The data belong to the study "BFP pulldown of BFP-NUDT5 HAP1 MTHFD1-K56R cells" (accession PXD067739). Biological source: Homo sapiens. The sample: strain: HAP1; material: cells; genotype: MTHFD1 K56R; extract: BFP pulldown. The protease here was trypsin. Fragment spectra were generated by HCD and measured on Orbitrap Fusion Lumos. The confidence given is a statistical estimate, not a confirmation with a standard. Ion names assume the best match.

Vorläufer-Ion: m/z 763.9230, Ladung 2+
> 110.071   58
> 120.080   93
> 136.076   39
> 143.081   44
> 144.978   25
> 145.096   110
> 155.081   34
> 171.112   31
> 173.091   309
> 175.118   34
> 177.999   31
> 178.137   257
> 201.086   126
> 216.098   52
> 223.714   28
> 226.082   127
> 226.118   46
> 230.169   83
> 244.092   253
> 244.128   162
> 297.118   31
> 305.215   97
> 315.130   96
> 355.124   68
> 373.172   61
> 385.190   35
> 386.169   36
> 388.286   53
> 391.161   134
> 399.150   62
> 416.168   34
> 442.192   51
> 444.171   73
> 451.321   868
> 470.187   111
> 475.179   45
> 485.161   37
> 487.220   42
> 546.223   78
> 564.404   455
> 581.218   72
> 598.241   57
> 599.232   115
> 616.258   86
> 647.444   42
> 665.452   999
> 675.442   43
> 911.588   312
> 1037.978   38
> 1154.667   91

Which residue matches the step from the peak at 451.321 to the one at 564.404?
Gap: 113.083 | Match: leucine or isoleucine (L/I) | Residue mass: 113.084

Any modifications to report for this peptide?
Yep: a TMTpro tag on K11.

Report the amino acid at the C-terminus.
Lysine [K].

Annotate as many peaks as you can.
451.321 (y_1 +K(+304.21)), 564.404 (y_2 +L), 665.452 (y_3 +T), 911.588 (y_5 +FV), 1154.667 (y_7 +NE), 173.091 (b_2 +TA), 244.128 (b_3 +A), 373.172 (b_4 +E), 487.220 (b_5 +N), 616.258 (b_6 +E), 647.444 (y_3-H2O), 155.081 (b_2-H2O), 226.118 (b_3-H2O), 470.187 (b_5-NH3), 598.241 (b_6-H2O), 599.232 (b_6-NH3), 145.096 (a_2), 143.081 (int AA), 201.086 (int AE), 216.098 (int EN-CO), 226.082 (int EN-H2O), 244.092 (int EN), 297.118 (int AEN-H2O), 315.130 (int AEN), 386.169 (int AAEN), 391.161 (int NEF), 444.171 (int AENE), 120.080 (imm F), 305.215 (tag ion)

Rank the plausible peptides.
TAAENEFVTLK(+304.21)
ID confidence: 0.99

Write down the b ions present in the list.
b2, b3, b4, b5 and b6.

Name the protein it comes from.
Keratin, type II cytoskeletal 6A (KRT6A, P02538), residues 261 to 271 (not unique: other genes encoding it, 3).

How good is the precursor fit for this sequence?
The theoretical value, m/z 763.9229, yields a relative error of +0.1 ppm.